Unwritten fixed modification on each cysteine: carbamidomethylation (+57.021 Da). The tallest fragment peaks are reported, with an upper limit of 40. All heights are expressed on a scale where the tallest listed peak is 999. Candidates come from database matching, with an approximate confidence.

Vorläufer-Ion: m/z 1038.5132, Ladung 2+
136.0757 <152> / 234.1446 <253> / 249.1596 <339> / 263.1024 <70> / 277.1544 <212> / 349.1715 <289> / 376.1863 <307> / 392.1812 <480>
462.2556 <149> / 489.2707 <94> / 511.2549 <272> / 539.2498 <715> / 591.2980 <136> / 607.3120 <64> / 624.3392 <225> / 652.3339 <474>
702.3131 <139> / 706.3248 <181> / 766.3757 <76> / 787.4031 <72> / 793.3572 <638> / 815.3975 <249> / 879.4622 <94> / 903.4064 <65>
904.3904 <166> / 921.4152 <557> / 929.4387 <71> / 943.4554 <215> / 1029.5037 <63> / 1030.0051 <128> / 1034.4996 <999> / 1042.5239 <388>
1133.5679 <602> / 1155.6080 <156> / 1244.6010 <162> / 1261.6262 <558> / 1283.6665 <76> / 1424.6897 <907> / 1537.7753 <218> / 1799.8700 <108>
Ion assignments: 136.0757 immonium Y | 234.1446 y2 | 249.1596 a2 | 263.1024 DF internal | 277.1544 b2 | 349.1715 y3 | 376.1863 IDF internal | 392.1812 b3 | 462.2556 y4 | 489.2707 IDFL internal | 511.2549 a4 | 539.2498 b4 | 591.2980 y5 | 624.3392 a5 | 652.3339 b5 | 706.3248 y6 | 787.4031 a6 | 793.3572 y7 | 815.3975 b6 | 903.4064 y8-H2O | 904.3904 y8-NH3 | 921.4152 y8 | 943.4554 b7 | 1029.5037 prec-H2O(2+) | 1030.0051 prec-NH3(2+) | 1034.4996 y9 | 1042.5239 b8 | 1133.5679 y10 | 1155.6080 b9 | 1244.6010 y11-NH3 | 1261.6262 y11 | 1283.6665 b10 | 1424.6897 y12 | 1537.7753 y13 | 1799.8700 y15
Best candidate: YIDFLYQVLQSDELDSK
Certainty: 99%
Theoretical neutral mass: 2075.0099 Da
Mass error: +0.9 ppm
Matched intensity: 96%
Order not fixed by the main ion series: Y1-I2, S16-K17

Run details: Sample details: run type: standard. Method used for fragmentation: HCD. Source: synthetic peptides.